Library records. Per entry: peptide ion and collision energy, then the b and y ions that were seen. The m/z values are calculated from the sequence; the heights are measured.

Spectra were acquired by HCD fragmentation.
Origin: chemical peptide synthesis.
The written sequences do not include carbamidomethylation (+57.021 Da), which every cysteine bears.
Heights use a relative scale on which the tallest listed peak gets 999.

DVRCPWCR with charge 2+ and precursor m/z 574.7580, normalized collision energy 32
175.119 100 y1; 215.103 30 b2; 371.204 30 b3; 407.687 10 b6(2+)
467.710 30 y6(2+); 517.245 999 y7(2+); 531.234 30 b4; 618.282 110 y4
778.312 90 y5; 814.366 50 b6; 974.397 20 b7

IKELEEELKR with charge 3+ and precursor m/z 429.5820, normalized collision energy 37
175.119 999 y1; 208.653 110 y3(2+); 242.186 130 b2; 273.174 20 y4(2+)
303.214 390 y2; 337.695 50 y5(2+); 402.217 60 y6(2+); 416.298 470 y3
458.759 80 y7(2+); 523.280 40 y8(2+); 545.341 519 y4; 587.327 100 y9(2+)
613.356 10 b5; 674.383 769 y5; 742.398 20 b6; 803.426 859 y6
916.510 490 y7; 1045.552 330 y8

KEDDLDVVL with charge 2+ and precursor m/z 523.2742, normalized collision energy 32
132.102 509 y1; 231.170 230 y2; 258.145 30 b2; 358.659 30 b6(2+)
373.172 50 b3; 488.199 80 b4; 601.283 170 b5; 716.310 859 b6
815.378 999 b7; 914.447 200 b8

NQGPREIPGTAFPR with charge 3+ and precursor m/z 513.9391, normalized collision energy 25
175.119 10 y1; 243.109 180 b2; 272.172 50 y2; 296.166 10 y5(2+)
300.130 20 b3; 341.667 110 b6(2+); 373.203 749 y7(2+); 398.209 130 b7(2+)
419.240 110 y3; 446.735 30 b8(2+); 475.246 20 b9(2+); 490.277 140 y4
525.770 30 b10(2+); 561.289 10 b11(2+); 591.325 100 y5; 620.844 110 y11(2+)
648.346 260 y6; 649.354 999 y12(2+); 682.327 180 b6; 713.383 30 y13(2+)
745.399 679 y7; 795.411 480 b7; 949.485 20 b9

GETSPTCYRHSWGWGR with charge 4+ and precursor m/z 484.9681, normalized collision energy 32
175.119 80 y1; 187.071 270 b2; 232.140 50 y2; 238.124 20 y4(2+)
288.119 20 b3; 418.220 50 y3; 443.209 20 y7(2+); 455.540 20 y10(3+)
475.241 310 y4; 489.223 70 y11(3+); 521.260 40 y8(2+); 521.574 999 y12(3+)
550.585 250 y13(3+); 573.251 40 b6; 584.267 40 y14(3+); 602.792 140 y9(2+)
661.320 120 y5; 682.807 360 y10(2+); 733.331 589 y11(2+); 748.353 70 y6
781.857 769 y12(2+); 825.373 60 y13(2+); 885.411 50 y7